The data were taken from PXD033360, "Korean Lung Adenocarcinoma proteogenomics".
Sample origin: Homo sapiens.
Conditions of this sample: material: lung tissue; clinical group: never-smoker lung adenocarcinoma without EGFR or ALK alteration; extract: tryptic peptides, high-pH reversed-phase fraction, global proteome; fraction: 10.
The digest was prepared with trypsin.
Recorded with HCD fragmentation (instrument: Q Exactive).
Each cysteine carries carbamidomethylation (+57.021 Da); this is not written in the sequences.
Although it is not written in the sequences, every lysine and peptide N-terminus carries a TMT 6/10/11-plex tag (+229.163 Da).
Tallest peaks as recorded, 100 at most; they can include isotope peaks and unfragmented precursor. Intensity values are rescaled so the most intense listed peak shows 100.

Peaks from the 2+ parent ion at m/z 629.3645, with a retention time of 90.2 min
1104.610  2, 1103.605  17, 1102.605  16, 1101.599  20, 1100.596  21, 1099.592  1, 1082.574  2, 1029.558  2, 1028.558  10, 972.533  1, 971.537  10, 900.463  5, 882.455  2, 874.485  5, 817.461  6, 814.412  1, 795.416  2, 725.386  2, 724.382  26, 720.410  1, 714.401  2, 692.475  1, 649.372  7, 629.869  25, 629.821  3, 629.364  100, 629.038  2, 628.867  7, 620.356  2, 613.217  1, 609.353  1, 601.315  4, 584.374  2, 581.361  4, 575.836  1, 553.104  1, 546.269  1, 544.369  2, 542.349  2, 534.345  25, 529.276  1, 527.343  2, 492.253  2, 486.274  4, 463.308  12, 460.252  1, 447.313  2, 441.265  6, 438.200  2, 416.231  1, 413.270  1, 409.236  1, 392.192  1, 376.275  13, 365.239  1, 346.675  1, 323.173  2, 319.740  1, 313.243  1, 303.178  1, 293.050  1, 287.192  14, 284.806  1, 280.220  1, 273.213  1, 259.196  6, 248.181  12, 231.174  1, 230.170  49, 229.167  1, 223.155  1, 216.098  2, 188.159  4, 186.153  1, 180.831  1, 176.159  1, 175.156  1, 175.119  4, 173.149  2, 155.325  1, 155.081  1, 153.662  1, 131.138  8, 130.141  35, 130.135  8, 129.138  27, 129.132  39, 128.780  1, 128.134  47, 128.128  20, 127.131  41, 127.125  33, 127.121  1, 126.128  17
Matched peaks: 376.28: y1 +K; 463.31: y2 +S; 534.35: y3 +A; 649.37: y4 +D; 720.41: y5 +A; 817.46: y6 +P; 409.24: y6(2+); 874.49: y7 +G; 971.54: y8 +P; 486.27: y8(2+); 287.19: b1 +G; 441.27: b3 +PG; 609.35: b5 +PA; 724.38: b6 +D; 795.42: b7 +A; 882.46: b8 +S; 259.20: a1; 413.27: a3; 581.36: a5; 620.36: p-H2O(2+); 629.36: p(2+); 155.08: int(PG); 323.17: int(PGPA); 438.20: int(PGPAD); 230.17: tag ion; 126.13: reporter ion; 127.12: reporter ion; 127.13: reporter ion; 127.13: reporter ion; 128.13: reporter ion; 128.13: reporter ion; 129.13: reporter ion; 129.14: reporter ion; 130.14: reporter ion; 130.14: reporter ion; 131.14: reporter ion; 231.17: tag ion iso1; 629.87: p(2+) iso1; 725.39: b6 iso1; 972.53: y8 iso1
Proposed peptide: GPGPADASK
Reliability: firm, 99%
Chemical formula: C49[13C]8H94N12[15N]2O17
Calculated mass: 1256.7130 Da
Precursor mass error: +1.1 ppm
Matched intensity: 78%
Backbone bonds with an ion: 8 of 8
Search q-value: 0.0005
Source protein: Filamin-A (FLNA, P21333)
Residues: 2551-2559
Organism: Homo sapiens
Neutral mass: 1256.714 Da
Specificity: one end was not made by the enzyme